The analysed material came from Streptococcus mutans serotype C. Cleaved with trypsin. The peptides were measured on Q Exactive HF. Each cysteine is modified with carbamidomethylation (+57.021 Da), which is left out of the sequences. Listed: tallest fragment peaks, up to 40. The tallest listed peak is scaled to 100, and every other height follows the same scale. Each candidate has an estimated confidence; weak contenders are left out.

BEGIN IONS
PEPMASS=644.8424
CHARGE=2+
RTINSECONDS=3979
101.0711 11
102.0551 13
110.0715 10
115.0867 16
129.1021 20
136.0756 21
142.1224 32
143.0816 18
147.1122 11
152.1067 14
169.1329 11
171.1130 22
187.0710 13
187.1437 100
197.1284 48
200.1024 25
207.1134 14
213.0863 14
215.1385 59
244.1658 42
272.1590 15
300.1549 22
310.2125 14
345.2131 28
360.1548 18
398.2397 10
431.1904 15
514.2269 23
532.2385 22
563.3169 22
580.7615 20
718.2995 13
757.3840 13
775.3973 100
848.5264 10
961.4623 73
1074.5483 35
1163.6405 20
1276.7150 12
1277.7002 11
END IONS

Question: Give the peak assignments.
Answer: 147.1122 y1+ +K, 244.1658 y2+ +P, 345.2131 y3+ +T, 563.3169 y5+ +FA, 775.3973 y7+ +PD, 961.4623 y9+ +GE, 1074.5483 y10+ +L, 215.1385 b2+ +LT, 129.1021 y1-H2O+, 398.2397 y4-H2O+, 757.3840 y7-H2O+, 197.1284 b2-H2O+, 310.2125 b3-H2O+, 187.1437 a2+, 171.1130 internal LG, 187.0710 internal GE, 213.0863 internal PD, 272.1590 internal TLG, 300.1549 internal LGE, 360.1548 internal PDF, 431.1904 internal PDFA, 532.2385 internal PDFAT, 102.0551 imm E

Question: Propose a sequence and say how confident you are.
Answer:
1. LTLGEPDFATPK | almost certain, 99%

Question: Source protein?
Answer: Aminotransferase (IGS65_007805, A0AAX1K1Z3), residues 35 to 46.

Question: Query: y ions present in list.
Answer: y1, y2, y3, y5, y7, y9 and y10.